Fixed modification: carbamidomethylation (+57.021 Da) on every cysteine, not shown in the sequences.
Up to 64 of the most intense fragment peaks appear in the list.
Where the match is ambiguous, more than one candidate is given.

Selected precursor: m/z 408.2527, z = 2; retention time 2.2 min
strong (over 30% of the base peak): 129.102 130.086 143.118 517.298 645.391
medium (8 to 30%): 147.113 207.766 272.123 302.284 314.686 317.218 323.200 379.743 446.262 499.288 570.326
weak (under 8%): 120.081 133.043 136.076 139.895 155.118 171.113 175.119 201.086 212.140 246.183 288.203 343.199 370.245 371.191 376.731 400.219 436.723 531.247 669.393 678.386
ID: GLKAEAVK
Probability correct: 99%
Elemental formula: C36H66N10O11
Precursor error: -0.5 ppm
Explained intensity: 84%
Bond coverage: 7 of 7
Source protein: Periaxin (PRX, Q9BXM0)
Protein positions: 169-176
Species: Homo sapiens
Order taken from the database: none
Peaks accounted for: 129.10 = y(1)-H2O | 130.09 = y(1)-NH3 | 143.12 = a(2) | 147.11 = y(1) | 171.11 = b(2) | 201.09 = AE internal | 246.18 = y(2) | 272.12 = AEA internal | 314.69 = y(6)-NH3^2 | 317.22 = y(3) | 323.20 = y(6)^2 | 370.25 = b(4) | 371.19 = AEAV internal | 379.74 = y(7)^2 | 400.22 = KAEA internal | 446.26 = y(4) | 499.29 = b(5) | 517.30 = y(5) | 570.33 = b(6) | 645.39 = y(6) | 669.39 = b(7)

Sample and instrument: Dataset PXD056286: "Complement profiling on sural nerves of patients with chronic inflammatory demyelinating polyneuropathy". The analysed material came from Homo sapiens. The sample: material: sural nerve. The digestion used trypsin. The peptide ions were fragmented by HCD; the mass spectrometer was Q Exactive HF.